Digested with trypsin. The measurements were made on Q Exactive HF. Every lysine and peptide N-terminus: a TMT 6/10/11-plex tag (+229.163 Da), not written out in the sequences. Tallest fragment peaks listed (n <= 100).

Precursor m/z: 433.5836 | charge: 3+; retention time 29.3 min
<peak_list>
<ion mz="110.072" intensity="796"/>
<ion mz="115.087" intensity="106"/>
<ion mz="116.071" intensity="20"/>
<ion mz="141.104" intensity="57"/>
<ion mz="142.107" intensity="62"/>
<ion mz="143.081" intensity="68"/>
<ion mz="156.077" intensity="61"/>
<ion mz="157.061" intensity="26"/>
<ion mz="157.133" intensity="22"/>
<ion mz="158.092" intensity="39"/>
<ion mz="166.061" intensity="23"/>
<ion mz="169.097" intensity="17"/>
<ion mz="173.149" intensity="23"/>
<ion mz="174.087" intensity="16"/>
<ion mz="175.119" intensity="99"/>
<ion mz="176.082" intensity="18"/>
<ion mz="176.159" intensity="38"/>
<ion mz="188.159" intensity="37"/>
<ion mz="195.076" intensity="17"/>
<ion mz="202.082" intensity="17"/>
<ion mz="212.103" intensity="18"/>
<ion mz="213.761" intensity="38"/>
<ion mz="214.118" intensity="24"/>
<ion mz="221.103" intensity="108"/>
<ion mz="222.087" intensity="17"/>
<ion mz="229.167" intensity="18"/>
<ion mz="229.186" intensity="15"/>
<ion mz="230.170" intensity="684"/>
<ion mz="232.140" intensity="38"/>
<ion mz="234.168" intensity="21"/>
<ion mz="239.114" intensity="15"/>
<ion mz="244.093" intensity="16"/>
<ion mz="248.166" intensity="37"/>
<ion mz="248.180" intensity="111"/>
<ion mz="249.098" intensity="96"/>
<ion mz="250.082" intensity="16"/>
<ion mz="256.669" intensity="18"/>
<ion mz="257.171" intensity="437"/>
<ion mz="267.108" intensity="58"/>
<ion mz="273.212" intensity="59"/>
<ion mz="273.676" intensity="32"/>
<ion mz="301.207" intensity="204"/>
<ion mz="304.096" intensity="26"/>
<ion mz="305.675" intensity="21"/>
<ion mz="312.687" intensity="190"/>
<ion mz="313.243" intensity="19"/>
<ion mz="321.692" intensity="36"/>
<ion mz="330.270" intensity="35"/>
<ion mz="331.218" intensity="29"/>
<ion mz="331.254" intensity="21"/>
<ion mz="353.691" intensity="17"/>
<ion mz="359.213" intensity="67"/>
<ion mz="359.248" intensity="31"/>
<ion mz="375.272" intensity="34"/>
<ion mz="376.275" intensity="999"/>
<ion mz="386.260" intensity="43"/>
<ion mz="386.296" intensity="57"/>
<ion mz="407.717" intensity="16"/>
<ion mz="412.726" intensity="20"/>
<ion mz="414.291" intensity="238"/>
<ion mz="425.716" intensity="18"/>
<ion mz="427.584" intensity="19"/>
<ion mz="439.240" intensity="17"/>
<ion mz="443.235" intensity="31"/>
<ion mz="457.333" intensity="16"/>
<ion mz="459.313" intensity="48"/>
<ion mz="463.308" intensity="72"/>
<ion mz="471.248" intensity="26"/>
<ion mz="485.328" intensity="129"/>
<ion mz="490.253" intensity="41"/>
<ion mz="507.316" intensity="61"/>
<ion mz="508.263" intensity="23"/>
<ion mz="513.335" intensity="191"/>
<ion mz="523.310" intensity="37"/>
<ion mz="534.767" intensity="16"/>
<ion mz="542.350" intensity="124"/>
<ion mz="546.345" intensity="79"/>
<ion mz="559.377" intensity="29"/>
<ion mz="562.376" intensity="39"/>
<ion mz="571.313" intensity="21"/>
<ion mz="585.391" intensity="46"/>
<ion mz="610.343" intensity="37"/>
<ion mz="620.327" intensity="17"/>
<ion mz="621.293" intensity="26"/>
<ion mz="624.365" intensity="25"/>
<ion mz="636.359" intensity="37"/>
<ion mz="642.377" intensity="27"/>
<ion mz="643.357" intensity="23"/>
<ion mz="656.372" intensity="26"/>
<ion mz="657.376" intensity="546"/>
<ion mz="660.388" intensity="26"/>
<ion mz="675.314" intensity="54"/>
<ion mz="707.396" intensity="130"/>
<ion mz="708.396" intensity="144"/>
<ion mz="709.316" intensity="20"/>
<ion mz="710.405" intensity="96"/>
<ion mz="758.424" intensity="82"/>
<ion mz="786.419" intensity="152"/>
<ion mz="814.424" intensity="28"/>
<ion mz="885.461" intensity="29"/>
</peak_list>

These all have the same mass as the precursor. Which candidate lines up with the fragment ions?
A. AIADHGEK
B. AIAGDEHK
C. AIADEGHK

AIAGDEHK, candidate B.

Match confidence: 0.99
Marked peaks:
376.275: y1
110.072: imm. H
230.170: intact tag
657.376: b5
257.171: y2++
414.291: b2
301.207: b1
513.335: y2
312.687: y3-H2O++
786.419: b6
485.328: b3
542.350: b4
249.098: EH-H2O internal
758.424: a6
273.212: a1
267.108: EH internal
386.296: a2
321.692: y3++
443.235: y6++
359.248: y1-NH3
885.461: y6
814.424: y5
642.377: y3
624.365: y3-H2O
427.584: prec-H2O+++
407.717: y5++
244.093: AGD internal
457.333: a3
239.114: EH-CO internal